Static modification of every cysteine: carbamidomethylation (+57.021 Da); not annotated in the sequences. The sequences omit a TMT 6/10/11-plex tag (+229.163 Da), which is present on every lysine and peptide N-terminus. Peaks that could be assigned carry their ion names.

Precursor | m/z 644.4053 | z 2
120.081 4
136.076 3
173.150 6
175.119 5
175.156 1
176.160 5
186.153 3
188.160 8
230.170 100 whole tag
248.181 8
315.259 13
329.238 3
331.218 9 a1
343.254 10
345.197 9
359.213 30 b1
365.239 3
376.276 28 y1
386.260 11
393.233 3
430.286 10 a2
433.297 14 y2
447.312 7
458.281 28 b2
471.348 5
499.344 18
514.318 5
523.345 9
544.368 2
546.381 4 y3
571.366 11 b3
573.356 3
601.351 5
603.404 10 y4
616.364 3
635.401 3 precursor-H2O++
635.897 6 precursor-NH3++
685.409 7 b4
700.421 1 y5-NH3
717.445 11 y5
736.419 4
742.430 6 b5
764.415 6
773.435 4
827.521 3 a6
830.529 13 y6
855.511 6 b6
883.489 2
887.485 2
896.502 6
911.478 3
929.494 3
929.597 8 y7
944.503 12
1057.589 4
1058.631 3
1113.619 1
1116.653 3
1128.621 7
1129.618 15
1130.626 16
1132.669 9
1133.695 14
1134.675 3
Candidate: EVLNGLGK (confidence 99%)
Elemental formula: C52[13C]8H104N12[15N]2O16
Backbone bonds with an ion: 7 of 7
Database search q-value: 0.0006
Protein match: Amine oxidase [flavin-containing] A (MAOA, P21397)
Observed mass: 1286.796 Da
Order not fixed by the main ion series: none
Looks chimeric with: IGNSYFK (2+, m/z 643.88): b3 514.318, y2 523.345, b4 601.351, b5 764.415, y4 773.435, y5 887.485, b6 911.478, y6 944.503

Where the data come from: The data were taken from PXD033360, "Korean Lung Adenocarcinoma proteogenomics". The biological source of the sample is Homo sapiens. The sample: material: lung tissue; clinical group: never-smoker lung adenocarcinoma without EGFR or ALK alteration; extract: tryptic peptides, high-pH reversed-phase fraction, global proteome; fraction: 11. The digesting enzyme was trypsin. Spectra were recorded on Q Exactive using HCD fragmentation.